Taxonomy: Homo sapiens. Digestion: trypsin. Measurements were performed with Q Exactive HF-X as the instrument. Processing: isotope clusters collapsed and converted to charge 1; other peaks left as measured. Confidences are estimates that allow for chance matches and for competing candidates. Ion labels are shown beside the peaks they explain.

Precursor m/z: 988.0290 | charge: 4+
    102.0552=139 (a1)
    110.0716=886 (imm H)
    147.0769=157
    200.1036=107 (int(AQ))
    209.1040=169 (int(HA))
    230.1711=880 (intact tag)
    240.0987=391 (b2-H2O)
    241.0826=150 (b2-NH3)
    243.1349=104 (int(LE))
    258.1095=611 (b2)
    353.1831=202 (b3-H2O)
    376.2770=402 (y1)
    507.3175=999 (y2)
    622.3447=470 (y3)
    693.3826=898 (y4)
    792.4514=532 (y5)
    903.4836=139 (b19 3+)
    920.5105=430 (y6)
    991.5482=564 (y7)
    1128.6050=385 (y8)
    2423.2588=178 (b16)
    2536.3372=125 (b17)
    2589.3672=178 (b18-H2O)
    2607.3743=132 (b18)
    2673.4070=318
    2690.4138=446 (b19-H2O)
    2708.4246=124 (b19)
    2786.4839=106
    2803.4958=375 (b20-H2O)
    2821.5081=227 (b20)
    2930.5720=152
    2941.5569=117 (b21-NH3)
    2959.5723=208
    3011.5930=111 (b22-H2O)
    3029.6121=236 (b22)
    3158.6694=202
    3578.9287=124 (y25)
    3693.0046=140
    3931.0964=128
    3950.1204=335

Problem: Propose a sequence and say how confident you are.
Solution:
  EQLEEEEEAK[TMT6plex]HNLEK[TMT6plex]QIATLHAQVADMK[TMT6plex] - very strong